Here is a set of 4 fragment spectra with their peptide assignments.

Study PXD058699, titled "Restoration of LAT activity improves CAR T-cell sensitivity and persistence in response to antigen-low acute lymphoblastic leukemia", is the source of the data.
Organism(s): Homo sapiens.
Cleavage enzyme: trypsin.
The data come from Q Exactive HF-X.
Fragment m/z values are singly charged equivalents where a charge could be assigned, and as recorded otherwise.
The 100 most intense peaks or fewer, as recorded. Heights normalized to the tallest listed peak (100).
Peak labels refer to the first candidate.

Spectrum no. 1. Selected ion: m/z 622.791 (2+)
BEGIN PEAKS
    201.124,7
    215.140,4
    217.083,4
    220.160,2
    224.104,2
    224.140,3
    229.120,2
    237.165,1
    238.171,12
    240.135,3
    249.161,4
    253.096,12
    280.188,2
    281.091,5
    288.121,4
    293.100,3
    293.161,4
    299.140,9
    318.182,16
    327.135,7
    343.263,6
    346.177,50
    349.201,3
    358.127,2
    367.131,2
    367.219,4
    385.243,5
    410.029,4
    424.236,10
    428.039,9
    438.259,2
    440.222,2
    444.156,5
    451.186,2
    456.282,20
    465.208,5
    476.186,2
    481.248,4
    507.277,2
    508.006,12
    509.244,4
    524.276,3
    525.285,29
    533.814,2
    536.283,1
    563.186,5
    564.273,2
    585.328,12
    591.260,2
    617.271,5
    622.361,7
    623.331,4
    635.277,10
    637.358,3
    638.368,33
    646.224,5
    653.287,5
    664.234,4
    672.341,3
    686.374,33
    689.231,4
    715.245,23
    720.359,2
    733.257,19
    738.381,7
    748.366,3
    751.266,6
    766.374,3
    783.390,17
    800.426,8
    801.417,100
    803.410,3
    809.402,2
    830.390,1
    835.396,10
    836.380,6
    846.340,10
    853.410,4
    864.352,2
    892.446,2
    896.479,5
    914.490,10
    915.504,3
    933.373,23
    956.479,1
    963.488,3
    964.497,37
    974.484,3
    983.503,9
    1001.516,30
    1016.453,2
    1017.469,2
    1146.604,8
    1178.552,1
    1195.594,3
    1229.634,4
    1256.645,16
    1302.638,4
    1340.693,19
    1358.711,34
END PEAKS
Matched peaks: y2 +SK(+4.03) at 238.17, y3 +E at 367.22, y4 +G at 424.24, y5 +T at 525.29, y6 +I at 638.37, y8 +YY at 964.50, b2 +S(+79.97)I at 281.09, b3 +Y at 444.16, y2-18 at 220.16, y3-18 at 349.20, y5-18 at 507.28, b3-98 at 346.18, b4-98 at 509.24, a2 at 253.10, internal-TGE at 288.12, internal-IYY at 440.22
Rank 1: S(+79.97)IYYITGESK(+4.03), very strong
Calculated monoisotopic mass: 1243.5675 Da | Observed mass: 1243.567 Da | Stretches of unproven order: S1-I2, S9-K10

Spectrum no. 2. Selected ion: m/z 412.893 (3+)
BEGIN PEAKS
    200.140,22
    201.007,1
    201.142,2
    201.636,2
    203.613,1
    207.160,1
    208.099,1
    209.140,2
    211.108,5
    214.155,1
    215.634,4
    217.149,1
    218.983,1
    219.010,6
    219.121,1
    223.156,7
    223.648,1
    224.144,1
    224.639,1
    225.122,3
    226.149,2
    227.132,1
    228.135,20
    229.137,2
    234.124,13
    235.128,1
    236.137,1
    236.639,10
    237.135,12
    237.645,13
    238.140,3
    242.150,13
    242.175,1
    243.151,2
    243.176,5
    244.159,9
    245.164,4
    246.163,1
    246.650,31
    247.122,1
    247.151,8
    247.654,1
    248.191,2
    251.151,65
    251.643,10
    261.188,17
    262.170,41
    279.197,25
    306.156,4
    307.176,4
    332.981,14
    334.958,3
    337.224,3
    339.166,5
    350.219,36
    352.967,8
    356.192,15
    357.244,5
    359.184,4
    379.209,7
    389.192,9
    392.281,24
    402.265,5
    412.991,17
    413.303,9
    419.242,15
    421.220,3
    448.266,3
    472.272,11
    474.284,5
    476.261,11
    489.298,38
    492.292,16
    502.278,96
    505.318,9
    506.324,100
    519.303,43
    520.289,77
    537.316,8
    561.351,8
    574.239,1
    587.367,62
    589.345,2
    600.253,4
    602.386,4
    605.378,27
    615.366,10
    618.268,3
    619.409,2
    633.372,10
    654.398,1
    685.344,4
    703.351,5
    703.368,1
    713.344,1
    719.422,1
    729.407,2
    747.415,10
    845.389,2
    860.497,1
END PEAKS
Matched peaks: y2 +QK(+4.03) at 279.20, y3 +L at 392.28, y4 +N at 506.32, y5 +I at 619.41, b2 +LH at 251.15, b3 +V at 350.22, b5 +S(+79.97)T at 618.27, b7 +IN at 845.39, y2-18 at 261.19, y2-17 at 262.17, y4-17 at 489.30, y5-17 at 602.39, b4-98 at 419.24, b5-98 at 520.29, b5-18 at 600.25, b6-98 at 633.37, b6-18 at 713.34, b7-98 at 747.42, b8-98 at 860.50, a2 at 223.16, internal-IN-28 at 200.14, internal-HV-28 at 209.14, internal-LQ-28 at 214.16, internal-IN at 228.14, internal-HV at 237.14, internal-LQ at 242.15, internal-NLQ at 356.19, internal-IN-28 13C at 201.14, internal-IN 13C at 229.14, internal-HV 13C at 238.14, internal-LQ 13C at 243.15
Rank 1: LHVS(+79.97)TINLQK(+4.03), strong; LHVST(+79.97)INLQK(+4.03), very weak
The doubt is over which residue is modified.
Calculated monoisotopic mass: 1235.6577 Da | Protein's organism: Homo sapiens | Observed mass: 1235.657 Da | Stretches of unproven order: L1-H2, S4-T5, Q9-K10

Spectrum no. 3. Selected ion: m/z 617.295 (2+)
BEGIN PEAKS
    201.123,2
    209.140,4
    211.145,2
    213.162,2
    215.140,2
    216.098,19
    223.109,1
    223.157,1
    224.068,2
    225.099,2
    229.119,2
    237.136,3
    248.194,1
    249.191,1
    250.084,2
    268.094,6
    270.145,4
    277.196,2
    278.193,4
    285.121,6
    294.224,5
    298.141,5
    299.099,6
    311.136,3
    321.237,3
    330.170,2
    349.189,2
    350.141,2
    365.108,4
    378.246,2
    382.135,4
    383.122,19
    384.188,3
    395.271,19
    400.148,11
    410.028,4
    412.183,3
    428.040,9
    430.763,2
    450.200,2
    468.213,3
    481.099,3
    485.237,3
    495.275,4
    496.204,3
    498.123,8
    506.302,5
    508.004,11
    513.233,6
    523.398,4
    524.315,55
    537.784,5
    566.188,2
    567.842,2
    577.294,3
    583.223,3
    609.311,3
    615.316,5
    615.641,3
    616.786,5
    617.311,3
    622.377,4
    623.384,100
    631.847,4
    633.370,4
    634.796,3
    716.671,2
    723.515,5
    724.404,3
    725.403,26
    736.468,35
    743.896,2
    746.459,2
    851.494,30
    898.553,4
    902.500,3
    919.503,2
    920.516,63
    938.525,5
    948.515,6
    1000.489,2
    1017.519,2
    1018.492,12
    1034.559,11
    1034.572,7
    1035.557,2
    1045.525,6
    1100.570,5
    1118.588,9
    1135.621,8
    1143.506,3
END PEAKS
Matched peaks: y2 +LR(+6.02) at 294.22, y3 +T at 395.27, y4 +E at 524.32, y5 +V at 623.38, y6 +I at 736.47, y7 +D at 851.49, y8 +S(+79.97) at 1018.49, b2 +TN at 216.10, b4 +S(+79.97)D at 498.12, y2-17 at 277.20, y3-17 at 378.25, y4-18 at 506.30, y8-98 at 920.52, y8-18 at 1000.49, y9-98 at 1034.56, b3-98 at 285.12, b4-98 at 400.15, b4-17 at 481.10, b5-98 at 513.23, internal-DI-28 at 201.12, internal-IV at 213.16, internal-TL at 215.14, internal-DI at 229.12, internal-VET at 330.17, y9-98 13C at 1035.56
Rank 1: TNS(+79.97)DIVETLR(+6.02), very strong
Calculated monoisotopic mass: 1232.5745 Da | Observed mass: 1232.575 Da | Stretches of unproven order: T1-N2, L9-R10

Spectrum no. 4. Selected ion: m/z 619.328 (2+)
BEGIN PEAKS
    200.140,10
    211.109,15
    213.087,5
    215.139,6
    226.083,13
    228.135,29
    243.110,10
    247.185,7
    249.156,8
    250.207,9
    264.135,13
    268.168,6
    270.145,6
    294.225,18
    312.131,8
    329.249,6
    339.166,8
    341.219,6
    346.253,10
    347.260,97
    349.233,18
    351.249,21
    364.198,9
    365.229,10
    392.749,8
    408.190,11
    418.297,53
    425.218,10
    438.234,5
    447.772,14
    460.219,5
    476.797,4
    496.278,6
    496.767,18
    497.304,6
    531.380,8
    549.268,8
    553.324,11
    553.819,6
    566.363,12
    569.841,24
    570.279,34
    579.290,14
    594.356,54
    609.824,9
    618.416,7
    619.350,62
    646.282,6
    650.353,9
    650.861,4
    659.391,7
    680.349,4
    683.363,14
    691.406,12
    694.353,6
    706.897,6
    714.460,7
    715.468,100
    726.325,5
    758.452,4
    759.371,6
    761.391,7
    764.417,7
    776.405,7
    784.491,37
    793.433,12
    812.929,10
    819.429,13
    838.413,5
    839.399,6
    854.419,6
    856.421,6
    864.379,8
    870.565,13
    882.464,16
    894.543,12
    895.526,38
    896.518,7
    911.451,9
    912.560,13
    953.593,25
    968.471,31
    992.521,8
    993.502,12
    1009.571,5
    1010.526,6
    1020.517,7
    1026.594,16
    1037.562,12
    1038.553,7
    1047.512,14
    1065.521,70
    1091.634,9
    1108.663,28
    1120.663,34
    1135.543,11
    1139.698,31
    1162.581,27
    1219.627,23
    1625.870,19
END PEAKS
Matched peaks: y2 +VK(+4.03) at 250.21, y3 +P at 347.26, y4 +A at 418.30, y5 +L at 531.38, y7 +PS at 715.47, y8 +S(+79.97) at 882.46, y9 +Q at 1010.53, b2 +LN at 228.14, y3-18 at 329.25, y7-18^2+ at 349.23, y8-98 at 784.49, y8-98^2+ at 392.75, y9-18 at 992.52, y9-17 at 993.50, y10-98 at 1026.59, b2-17 at 211.11, b3-17 at 339.17, b4-98 at 425.22, a2 at 200.14, internal-APV at 268.17
Rank 1: LNQS(+79.97)PSLAPVK(+4.03), very strong
Calculated monoisotopic mass: 1236.6417 Da | Protein's organism: Homo sapiens | Observed mass: 1236.641 Da | Stretches of unproven order: L1-N2, P5-S6, V10-K11